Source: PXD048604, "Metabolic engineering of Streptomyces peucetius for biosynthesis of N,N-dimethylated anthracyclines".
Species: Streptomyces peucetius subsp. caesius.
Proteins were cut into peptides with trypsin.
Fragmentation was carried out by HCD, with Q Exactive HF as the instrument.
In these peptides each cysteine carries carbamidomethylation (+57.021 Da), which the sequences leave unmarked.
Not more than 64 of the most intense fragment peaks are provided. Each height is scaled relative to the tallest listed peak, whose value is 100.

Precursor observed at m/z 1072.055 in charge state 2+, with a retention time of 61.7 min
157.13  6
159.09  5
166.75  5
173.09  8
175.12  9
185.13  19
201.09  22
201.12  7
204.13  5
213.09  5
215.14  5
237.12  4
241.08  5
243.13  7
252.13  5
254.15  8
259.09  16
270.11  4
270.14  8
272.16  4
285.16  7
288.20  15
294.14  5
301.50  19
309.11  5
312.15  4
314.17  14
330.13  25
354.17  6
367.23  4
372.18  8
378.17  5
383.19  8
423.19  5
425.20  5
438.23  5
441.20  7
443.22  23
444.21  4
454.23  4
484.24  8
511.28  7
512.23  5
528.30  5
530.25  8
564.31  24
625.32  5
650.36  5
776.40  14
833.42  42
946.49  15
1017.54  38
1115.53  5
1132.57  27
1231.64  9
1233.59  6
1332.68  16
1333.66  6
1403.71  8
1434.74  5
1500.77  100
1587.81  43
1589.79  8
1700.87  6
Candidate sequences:
* IAEELSPATVDALGPDFEIR (confidence 99%)
PTMs: none
Backbone bonds with an ion: 16 of 19
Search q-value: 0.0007
Protein match: D-3-phosphoglycerate dehydrogenase (serA, A0ABY6IC59)
Observed mass: 2142.095 Da
Stretches of unproven order: I1-A2, P15-D16, F17-E18
Fragment assignments:
m/z 157.13: a2
m/z 173.09: int AT
m/z 175.12: y1
m/z 185.13: b2
m/z 201.09: int AE
m/z 201.12: int LS
m/z 213.09: int PD
m/z 215.14: int EL-CO
m/z 241.08: int EE-H2O
m/z 243.13: int EL
m/z 254.15: int ATV-H2O
m/z 259.09: int EE
m/z 270.11: int GPD
m/z 272.16: int ATV
m/z 288.20: y2
m/z 314.17: b3
m/z 330.13: int AEE
m/z 354.17: int EEL-H2O
m/z 372.18: int EEL
m/z 383.19: int LGPD
m/z 425.20: b4-H2O
m/z 443.22: b4
m/z 484.24: int PATVD
m/z 564.31: y4
m/z 625.32: b6-H2O
m/z 776.40: y6
m/z 833.42: y7
m/z 946.49: y8
m/z 1017.54: y9
m/z 1115.53: y10-NH3
m/z 1132.57: y10
m/z 1231.64: y11
m/z 1332.68: y12
m/z 1403.71: y13
m/z 1500.77: y14
m/z 1587.81: y15
m/z 1700.87: y16